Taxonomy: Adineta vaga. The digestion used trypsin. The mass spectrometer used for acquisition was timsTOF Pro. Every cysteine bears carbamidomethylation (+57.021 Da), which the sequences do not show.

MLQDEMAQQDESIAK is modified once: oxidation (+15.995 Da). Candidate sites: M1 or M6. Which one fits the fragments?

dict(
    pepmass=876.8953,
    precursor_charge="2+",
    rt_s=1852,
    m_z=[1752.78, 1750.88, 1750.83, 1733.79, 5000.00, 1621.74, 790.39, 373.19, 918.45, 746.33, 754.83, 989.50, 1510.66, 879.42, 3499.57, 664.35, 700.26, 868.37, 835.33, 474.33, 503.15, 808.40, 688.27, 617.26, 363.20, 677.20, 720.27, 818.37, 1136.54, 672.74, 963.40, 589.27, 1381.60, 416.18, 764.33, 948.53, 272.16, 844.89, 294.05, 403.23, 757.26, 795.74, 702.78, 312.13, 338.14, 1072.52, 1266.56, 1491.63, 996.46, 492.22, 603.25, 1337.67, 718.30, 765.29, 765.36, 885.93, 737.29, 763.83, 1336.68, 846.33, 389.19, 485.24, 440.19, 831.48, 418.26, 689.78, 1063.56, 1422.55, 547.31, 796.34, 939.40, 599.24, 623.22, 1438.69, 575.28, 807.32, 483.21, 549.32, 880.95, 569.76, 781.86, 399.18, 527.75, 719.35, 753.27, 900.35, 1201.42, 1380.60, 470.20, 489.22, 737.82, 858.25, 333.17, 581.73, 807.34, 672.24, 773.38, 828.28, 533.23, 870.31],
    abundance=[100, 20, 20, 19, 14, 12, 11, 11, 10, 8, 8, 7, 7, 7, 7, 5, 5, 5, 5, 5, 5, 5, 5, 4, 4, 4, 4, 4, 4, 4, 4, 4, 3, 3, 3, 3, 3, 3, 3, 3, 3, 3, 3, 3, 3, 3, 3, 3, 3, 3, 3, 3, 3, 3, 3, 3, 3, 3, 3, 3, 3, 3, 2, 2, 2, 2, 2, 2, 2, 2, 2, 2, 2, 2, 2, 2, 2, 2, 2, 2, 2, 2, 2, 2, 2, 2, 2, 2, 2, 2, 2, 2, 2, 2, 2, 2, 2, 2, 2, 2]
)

M6 is the modified position, so the peptide reads MLQDEM[Oxidation]AQQDESIAK. Compatible with b3 at 373.19, y13++ at 754.83 and y14 at 1621.74: M6. Not compatible: M1.

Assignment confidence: 99%
Fragment ions: prec at 1752.78; y14 at 1621.74; y7 at 790.39; b3 at 373.19; y8 at 918.45; y13-NH3++ at 746.33; y13++ at 754.83; y9 at 989.50; prec-NH3++ at 868.37; b7 at 835.33; b5 at 617.26; y10 at 1136.54; b8 at 963.40; a5 at 589.27; y12 13C at 1381.60; int(SIA) at 272.16; prec-CH4SO++ at 844.89; y10-CH4SO at 1072.52; y13-NH3 at 1491.63; y4 at 418.26; b12 at 1422.55; y5 at 547.31; b5-H2O at 599.24; y12 at 1380.60; b4-H2O at 470.20; a7 at 807.34; y7-NH3 at 773.38